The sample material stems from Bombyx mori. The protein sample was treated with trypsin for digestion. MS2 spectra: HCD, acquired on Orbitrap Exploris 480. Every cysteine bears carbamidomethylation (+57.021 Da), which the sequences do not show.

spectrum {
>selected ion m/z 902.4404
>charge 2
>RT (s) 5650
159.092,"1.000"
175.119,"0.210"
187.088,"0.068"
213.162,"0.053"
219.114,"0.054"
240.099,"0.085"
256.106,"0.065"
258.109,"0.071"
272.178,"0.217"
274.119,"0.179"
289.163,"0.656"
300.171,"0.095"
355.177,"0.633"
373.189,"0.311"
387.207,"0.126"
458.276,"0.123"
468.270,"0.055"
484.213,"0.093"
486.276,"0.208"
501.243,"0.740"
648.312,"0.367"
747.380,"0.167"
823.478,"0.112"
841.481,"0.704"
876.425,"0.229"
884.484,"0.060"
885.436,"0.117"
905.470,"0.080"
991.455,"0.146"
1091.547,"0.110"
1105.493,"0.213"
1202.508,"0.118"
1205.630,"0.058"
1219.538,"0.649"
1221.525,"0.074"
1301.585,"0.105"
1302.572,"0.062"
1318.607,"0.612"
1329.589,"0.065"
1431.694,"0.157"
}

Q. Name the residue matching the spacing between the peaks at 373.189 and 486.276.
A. A difference of 113.087 is observed; it matches leucine or isoleucine (L/I), residue mass 113.084.

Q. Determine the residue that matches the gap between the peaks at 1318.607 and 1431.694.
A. The residue mass of leucine or isoleucine (L/I) is 113.084, which matches the gap of 113.087.

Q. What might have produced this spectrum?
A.
  VSWIVNNDEVFPDNR, 0.99

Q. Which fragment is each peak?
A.
159.092 → immonium W
175.119 → y1
213.162 → int. IV
272.178 → int. WI-CO
274.119 → int. SW
289.163 → y2
300.171 → int. WI
355.177 → b3-H2O
373.189 → b3
387.207 → int. SWI
458.276 → a4
484.213 → y4-NH3
486.276 → b4
501.243 → y4
648.312 → y5
747.380 → y6
876.425 → y7
991.455 → y8
1105.493 → y9
1202.508 → y10-NH3
1219.538 → y10
1301.585 → y11-NH3
1318.607 → y11
1431.694 → y12

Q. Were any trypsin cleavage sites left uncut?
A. None present.

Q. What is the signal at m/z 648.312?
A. At m/z 648.312 the ion is y5, which denotes the last 5 residues (FPDNR), charge 1+.